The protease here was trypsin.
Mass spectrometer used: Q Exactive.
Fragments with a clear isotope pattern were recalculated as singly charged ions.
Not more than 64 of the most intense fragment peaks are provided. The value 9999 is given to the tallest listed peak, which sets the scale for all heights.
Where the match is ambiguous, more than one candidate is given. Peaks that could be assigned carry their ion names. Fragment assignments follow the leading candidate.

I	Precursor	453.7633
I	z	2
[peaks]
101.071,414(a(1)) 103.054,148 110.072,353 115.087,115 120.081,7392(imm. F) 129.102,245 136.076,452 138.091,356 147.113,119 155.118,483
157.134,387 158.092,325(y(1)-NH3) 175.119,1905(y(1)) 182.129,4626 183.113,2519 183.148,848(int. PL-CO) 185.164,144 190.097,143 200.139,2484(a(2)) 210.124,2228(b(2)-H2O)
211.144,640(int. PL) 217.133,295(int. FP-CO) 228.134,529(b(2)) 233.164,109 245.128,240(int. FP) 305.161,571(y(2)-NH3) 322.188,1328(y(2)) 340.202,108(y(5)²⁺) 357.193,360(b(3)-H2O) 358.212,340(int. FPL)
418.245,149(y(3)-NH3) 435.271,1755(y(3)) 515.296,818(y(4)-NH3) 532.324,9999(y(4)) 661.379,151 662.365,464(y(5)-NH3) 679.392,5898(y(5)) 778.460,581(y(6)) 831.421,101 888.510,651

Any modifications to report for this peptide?
No, none to report.

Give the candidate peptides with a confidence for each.
QVFPLFR (almost certain)

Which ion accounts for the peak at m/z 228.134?
The peak at m/z 228.134 is b(2): the first 2 residues (QV), charge 1+.